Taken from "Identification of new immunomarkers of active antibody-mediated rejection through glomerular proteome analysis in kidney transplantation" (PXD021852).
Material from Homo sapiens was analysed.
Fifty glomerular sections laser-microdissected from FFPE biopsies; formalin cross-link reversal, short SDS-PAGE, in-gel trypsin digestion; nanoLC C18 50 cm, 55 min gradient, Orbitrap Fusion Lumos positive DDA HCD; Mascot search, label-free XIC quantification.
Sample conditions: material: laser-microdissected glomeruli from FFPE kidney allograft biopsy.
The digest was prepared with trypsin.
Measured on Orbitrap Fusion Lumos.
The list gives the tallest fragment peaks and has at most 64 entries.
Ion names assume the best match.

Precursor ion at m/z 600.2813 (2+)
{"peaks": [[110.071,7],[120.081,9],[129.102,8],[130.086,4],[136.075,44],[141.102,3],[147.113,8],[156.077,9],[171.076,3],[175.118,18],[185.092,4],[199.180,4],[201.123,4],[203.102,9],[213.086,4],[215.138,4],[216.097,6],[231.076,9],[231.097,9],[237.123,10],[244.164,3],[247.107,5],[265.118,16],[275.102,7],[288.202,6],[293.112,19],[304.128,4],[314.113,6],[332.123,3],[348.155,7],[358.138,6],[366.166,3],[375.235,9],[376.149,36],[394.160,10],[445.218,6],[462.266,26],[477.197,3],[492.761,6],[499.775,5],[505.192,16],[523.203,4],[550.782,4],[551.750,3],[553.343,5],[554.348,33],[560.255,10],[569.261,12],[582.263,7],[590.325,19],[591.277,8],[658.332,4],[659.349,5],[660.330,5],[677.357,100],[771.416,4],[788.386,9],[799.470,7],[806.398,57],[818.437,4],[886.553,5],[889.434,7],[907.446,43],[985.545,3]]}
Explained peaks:
  175.12 y1+
  288.20 y2+
  375.24 y3+
  462.27 y4+
  590.33 y5+
  677.36 y6+
  806.40 y7+
  907.45 y8+
  293.11 b2+
  394.16 b3+
  523.20 b4+
  659.35 y6-H2O+
  660.33 y6-NH3+
  788.39 y7-H2O+
  889.43 y8-H2O+
  445.22 y8-H2O++
  275.10 b2-H2O+
  376.15 b3-H2O+
  505.19 b4-H2O+
  265.12 a2+
  366.17 a3+
  591.28 precursor-H2O++
  201.12 internal-SL
  203.10 internal-TE-CO
  213.09 internal-TE-H2O
  216.10 internal-SQ
  231.10 internal-TE
  136.08 immonium Y
Best match: [+27.9949]-TYTESQSSLR - 55% or T[+27.9949]YTESQSSLR - 30%
From protein: PDZ and LIM domain protein 2 (PDLIM2, Q96JY6) | Observed mass: 1198.548 Da